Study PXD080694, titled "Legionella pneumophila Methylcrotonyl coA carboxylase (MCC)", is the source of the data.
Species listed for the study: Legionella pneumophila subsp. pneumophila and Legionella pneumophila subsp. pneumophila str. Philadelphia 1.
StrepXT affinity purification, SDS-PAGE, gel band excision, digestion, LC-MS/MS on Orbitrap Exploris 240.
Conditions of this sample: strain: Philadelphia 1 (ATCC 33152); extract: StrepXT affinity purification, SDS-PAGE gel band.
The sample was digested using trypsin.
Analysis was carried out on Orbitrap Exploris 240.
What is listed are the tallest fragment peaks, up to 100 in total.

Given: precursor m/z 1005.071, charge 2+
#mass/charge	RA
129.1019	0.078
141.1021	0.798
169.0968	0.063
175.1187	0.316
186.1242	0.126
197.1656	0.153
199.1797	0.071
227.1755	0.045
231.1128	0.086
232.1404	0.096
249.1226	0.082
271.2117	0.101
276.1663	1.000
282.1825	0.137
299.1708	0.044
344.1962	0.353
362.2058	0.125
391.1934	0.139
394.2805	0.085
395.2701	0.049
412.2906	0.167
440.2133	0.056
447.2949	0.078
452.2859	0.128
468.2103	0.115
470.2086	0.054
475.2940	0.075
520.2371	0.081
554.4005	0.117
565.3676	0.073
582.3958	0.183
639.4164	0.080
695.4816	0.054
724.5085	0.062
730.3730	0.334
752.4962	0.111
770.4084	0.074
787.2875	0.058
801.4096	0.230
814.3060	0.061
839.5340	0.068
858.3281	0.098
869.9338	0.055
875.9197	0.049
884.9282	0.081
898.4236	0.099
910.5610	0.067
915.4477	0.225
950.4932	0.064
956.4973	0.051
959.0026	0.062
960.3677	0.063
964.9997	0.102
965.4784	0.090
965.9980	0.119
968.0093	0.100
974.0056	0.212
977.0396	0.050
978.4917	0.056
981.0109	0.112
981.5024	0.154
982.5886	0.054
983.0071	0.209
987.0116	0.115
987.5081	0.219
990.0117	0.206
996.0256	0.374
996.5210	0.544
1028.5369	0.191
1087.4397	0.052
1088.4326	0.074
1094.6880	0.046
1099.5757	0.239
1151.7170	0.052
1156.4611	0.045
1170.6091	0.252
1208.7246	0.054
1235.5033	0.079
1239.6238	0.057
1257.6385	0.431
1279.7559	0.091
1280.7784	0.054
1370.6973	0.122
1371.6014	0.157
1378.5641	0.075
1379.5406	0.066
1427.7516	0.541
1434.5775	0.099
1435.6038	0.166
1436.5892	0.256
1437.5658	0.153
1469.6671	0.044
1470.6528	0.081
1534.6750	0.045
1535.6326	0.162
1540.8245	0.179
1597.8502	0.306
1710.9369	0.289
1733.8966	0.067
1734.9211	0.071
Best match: K(cam)ILGLGLSAALNAPIEDTR
Est. probability: 0.55
Competing matches: (cam)-KILGLGLSAALNAPIEDTR (confidence 0.35)
Source protein: Propionyl CoA carboxylase beta subunit (lpg1827, Q5ZUH1)
Fragment matches under the best match:
y1	175.1187
y2	276.1663
y3	391.1934
y4	520.2371
y6	730.3730
y7	801.4096
y8	915.4477
y9	1028.5369
y10	1099.5757
y11	1170.6091
y12	1257.6385
y14	1427.7516
y15	1540.8245
y16	1597.8502
y17	1710.9369
b3	412.2906
b5	582.3958
b6	639.4164
b7	752.4962
b8	839.5340
b9	910.5610
b11	1094.6880
b12	1208.7246
b13	1279.7559
y8-NH3	898.4236
y12-H2O	1239.6238
b2-NH3	282.1825
b3-H2O	394.2805
b3-NH3	395.2701
b4-NH3	452.2859
b5-NH3	565.3676
a2	271.2117
a5	554.4005
a7	724.5085
internal AP-CO	141.1021
internal AP	169.0968
internal IL-CO	199.1797
internal IL	227.1755
internal ALN	299.1708